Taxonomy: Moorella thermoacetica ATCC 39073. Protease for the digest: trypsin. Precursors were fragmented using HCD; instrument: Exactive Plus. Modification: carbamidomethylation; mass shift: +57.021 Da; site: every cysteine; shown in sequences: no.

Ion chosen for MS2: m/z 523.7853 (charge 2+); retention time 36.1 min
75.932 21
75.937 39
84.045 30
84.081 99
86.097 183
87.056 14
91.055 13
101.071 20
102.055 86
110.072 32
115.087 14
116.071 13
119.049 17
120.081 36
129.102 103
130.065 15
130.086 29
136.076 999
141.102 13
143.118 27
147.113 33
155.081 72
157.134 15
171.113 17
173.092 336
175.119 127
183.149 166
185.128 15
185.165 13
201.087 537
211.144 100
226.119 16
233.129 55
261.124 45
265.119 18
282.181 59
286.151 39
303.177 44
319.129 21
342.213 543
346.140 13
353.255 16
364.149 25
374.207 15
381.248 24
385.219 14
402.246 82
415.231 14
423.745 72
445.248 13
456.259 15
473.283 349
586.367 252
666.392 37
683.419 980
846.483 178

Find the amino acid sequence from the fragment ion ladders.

Converting the precursor at m/z 523.7853 (2+) to neutral mass gives 1045.556 Da.

The y series is read from the C-terminus and starts from water plus a proton (19.018):
y1 175.119: +156.101 = R
y2 303.177: +128.058 = Q
y3 402.246: +99.069 = V
y4 473.283: +71.037 = A
y5 586.367: +113.084 = L/I
y6 683.419: +97.052 = P
y7 846.483: +163.064 = Y
From the last y ion to the intact peptide (MH+): 200.08 = a gap (could be A + E, in either order)

We read the b series from the N-terminus, starting from a proton (1.007):
b2 201.087: +200.080 = a gap (could be A + E, in either order)
b3 364.149: +163.062 = Y

These singly charged ions give only part of the sequence: <200.080>YPLAVQR. L stands for leucine or isoleucine, which have the same mass.

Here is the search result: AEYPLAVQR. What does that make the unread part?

- AE: calculated 200.080, observed 200.080
The whole peptide comes to 1045.556 Da, against 1045.556 measured.

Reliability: 99%
Marked peaks: y(1) (175.12), y(2) (303.18), y(3) (402.25), y(4) (473.28), y(5) (586.37), y(6) (683.42), y(6)^2 (342.21), y(7) (846.48), y(7)^2 (423.75), b(2) (201.09), b(3) (364.15), y(2)-17 (286.15), y(3)-17 (385.22), y(4)-17 (456.26), y(6)-17 (666.39), y(7)-17^2 (415.23), b(3)-18 (346.14), a(2) (173.09), int AV-28 (143.12), int LA-28 (157.13), int AV (171.11), int PL-28 (183.15), int LA (185.13), int PL (211.14), int YP-28 (233.13), int YP (261.12), int PLA (282.18), int YPL (374.21), int PLAV (381.25), int YPLA (445.25), E-18 immonium (84.05), L/I immonium (86.10), Q immonium (101.07), E immonium (102.06), Y immonium (136.08)